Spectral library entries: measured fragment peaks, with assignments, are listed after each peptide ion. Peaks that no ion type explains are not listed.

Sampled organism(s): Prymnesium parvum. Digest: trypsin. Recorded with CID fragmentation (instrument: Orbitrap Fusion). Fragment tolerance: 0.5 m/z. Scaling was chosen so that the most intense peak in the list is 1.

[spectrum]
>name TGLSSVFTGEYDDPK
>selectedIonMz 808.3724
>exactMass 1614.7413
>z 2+
244.2[0.35] "y2 or a3"
359.1[0.21] "y3 or b4"
545.3[0.17] "b6"
637.3[0.14] "y5"
692.4[0.11] "b7"
766.3[0.12] "y6"
775.4[0.20] "b8-H2O"
793.5[0.13] "b8"
799.8[0.45] "precursor-H2O 2+"
823.4[0.67] "y7"
824.3[0.16] "y7 M+1"
924.4[0.75] "y8"
925.5[0.16] "y8 M+1"
1071.5[1.00] "y9"
1170.6[0.22] "y10"
1171.6[0.19] "y10 M+1"
1257.7[0.22] "y11 or b12"
1344.5[0.16] "y12"
1372.6[0.37] "b13"
Match probability: 99%

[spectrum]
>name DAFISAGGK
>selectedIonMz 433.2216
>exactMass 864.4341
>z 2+
159.1[0.63] "a2"
187.1[0.82] "b2"
261.2[0.15] "y3"
316.1[0.10] "b3-H2O"
332.2[0.14] "y4"
334.1[0.91] "b3"
340.2[0.11] "y7 2+"
419.2[0.99] "y5"
447.2[0.22] "b4"
532.3[1.00] "y6"
587.3[0.21] "b6-H2O"
605.4[0.07] "b6"
679.4[0.41] "y7"
Match probability: 99%

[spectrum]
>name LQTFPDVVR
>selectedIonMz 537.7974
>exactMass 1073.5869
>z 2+
225.1[0.06] "b2-NH3"
242.2[0.32] "b2"
343.2[0.08] "b3"
472.3[0.11] "b4-H2O"
481.3[0.03] "y8 2+"
490.3[0.10] "b4"
528.8[1.00] "precursor-H2O 2+"
559.3[0.10] "a5"
585.3[0.26] "y5"
732.4[0.14] "y6"
815.5[0.03] "y7-H2O"
833.5[0.78] "y7"
834.4[0.01] "y7 M+1"
Match probability: 99%

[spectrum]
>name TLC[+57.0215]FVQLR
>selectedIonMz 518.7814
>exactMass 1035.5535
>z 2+
175.2[0.07] "y1"
187.1[0.38] "a2"
215.1[0.38] "b2"
288.2[0.12] "y2"
375.2[0.18] "b3"
411.7[0.48] "y6 2+"
416.3[0.24] "y3"
417.3[0.07] "y3 M+1"
515.3[0.17] "y4"
603.2[0.04] "b5-H2O"
621.4[0.05] "b5"
662.5[0.36] "y5"
663.3[0.07] "y5 M+1"
749.3[0.05] "b6"
822.5[1.00] "y6"
823.4[0.51] "y6 M+1"
862.4[0.07] "b7"
Match probability: 99%

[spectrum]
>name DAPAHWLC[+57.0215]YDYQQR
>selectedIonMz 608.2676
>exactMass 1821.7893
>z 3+
187.1[0.07] "b2"
303.3[0.06] "y2"
396.3[0.05] "b7 2+"
431.3[0.19] "y3"
436.7[0.10] "y6 2+"
476.2[0.24] "b8 2+"
516.7[0.14] "y7 2+"
546.4[1.00] "y12 3+"
557.7[0.19] "b9 2+"
594.3[0.24] "y4"
595.3[0.03] "y4 M+1"
696.9[0.08] "b11 2+"
709.4[0.26] "y5"
710.3[0.06] "y5 M+1"
791.4[0.16] "b7"
818.9[0.63] "y12 2+"
872.4[0.28] "y6"
873.5[0.05] "y6 M+1"
951.5[0.11] "b8"
Match probability: 99%